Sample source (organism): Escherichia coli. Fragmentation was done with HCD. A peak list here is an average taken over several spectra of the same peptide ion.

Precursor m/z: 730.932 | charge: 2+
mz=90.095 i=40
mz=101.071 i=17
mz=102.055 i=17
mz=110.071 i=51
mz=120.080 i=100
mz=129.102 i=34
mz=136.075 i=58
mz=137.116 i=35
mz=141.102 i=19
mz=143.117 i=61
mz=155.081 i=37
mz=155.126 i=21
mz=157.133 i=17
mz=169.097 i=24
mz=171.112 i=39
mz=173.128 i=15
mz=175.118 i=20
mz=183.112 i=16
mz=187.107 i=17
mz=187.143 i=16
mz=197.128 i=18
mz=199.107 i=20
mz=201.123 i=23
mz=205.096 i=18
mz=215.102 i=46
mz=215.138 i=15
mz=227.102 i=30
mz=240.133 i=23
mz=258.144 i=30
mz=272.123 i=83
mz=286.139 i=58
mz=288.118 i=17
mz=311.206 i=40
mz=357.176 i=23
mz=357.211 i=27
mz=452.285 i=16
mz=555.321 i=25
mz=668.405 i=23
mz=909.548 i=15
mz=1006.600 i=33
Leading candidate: VNGIAPGAILTDALK(+8)
Assignment confidence: good
Elemental formula: C59[13C]6H113N15[15N]2O20; Intensity explained: 12%; Bonds covered: 5 of 14; Protein: 7alpha-hydroxysteroid dehydrogenase (hdhA, P0AET8); Residues whose order the peaks leave open: V1-A5, G7-I9, T11-L14
Peak labels: 137.12 -> y1-H2O; 155.13 -> y1; 555.32 -> y5; 668.41 -> y6; 909.55 -> y9; 1006.60 -> y10